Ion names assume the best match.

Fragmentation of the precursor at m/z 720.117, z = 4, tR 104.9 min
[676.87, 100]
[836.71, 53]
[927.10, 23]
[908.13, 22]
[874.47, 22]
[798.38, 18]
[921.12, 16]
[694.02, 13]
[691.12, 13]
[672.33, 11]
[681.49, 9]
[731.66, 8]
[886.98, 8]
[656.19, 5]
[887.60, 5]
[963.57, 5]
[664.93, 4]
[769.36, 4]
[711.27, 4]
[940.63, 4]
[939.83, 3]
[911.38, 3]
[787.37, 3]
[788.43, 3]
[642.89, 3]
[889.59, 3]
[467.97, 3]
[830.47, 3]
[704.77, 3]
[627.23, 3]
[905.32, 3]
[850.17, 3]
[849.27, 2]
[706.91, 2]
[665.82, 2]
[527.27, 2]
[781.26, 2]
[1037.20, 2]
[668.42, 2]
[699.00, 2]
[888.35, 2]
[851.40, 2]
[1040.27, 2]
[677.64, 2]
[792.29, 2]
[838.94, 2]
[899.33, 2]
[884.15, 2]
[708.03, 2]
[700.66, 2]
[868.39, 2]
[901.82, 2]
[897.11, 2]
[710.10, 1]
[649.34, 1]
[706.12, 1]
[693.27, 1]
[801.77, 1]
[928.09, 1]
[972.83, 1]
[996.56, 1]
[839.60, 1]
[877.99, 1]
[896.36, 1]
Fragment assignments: y5 527.27, y6 656.19, y7 787.37, y17^2 939.83, y19^3 694.02, y20^3 731.66, y22^3 798.38, y24^3 874.47, y25^3 908.13, y26^3 927.10, b16^2 or y23^3 836.71, y26-H2O^3 or y26-NH3^3 921.12
Matches:
* VGTLDSLLSLSDDLNKSNAFMEGVSHK | 99%
Modified residues: none; Calculated mass: 2876.4226 Da; Explained intensity: 43%; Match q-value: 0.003; Source protein: V-type proton ATPase subunit C (KIW84_033144, A0A9D5B3B4); Position in protein: 48-74; Organism: Pisum sativum; Observed mass: 2876.439 Da

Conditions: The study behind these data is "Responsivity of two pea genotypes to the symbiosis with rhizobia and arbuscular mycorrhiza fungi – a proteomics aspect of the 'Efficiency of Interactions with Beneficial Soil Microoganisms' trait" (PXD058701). Sample: Lathyrus oleraceus. Conditions of this sample: strain: k-8274 (cv. Vendevil, highly responsive); material: root; treatment: Rhizobium leguminosarum bv. viciae RCAM 1026 + arbuscular mycorrhizal fungi; time: 4 weeks growth; medium: non-sterile soil. Digestion: trypsin. Instrument: LTQ Orbitrap, CID. MS2 resolution: low (0.5 m/z tolerance).